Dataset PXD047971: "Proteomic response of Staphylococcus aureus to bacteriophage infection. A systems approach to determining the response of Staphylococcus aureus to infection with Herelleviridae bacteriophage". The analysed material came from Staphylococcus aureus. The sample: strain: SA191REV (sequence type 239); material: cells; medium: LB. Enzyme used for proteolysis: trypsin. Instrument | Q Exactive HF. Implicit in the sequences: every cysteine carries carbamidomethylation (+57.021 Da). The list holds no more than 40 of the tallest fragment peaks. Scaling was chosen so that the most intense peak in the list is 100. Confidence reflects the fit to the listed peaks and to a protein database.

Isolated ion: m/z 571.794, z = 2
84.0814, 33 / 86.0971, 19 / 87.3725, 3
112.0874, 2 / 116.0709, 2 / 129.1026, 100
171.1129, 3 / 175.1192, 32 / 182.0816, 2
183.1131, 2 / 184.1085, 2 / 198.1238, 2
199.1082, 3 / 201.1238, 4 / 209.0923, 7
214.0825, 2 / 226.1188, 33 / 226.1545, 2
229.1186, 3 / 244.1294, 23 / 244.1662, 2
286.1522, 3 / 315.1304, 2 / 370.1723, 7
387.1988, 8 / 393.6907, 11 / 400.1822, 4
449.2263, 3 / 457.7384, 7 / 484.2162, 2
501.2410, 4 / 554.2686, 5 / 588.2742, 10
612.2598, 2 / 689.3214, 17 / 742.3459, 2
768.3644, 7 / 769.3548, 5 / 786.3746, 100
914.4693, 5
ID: IDKPTSNPDR
ID confidence: 0.99
Modified residues: none; Calculated mass: 1141.5728 Da; Share of listed intensity explained: 65%; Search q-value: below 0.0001
Explained peaks:
y7	786.3746
imm K-NH3	84.0814
y1	175.1192
int(DK)	244.1294
imm L/I	86.0971
y6	689.3214
y7++	393.6907
y5	588.2742
y3	387.1988
y8++	457.7384
y3-NH3	370.1723
y7-H2O	768.3644
y7-NH3	769.3548
y8	914.4693
int(PTSN)	400.1822
a2	201.1238
y4	501.2410
int(PT-CO)	171.1129
int(PT)	199.1082
b2	229.1186
y8-NH3++	449.2263
imm R-NH3	112.0874
int(KP)	226.1545
int(PTSNPD)	612.2598
y4-NH3	484.2162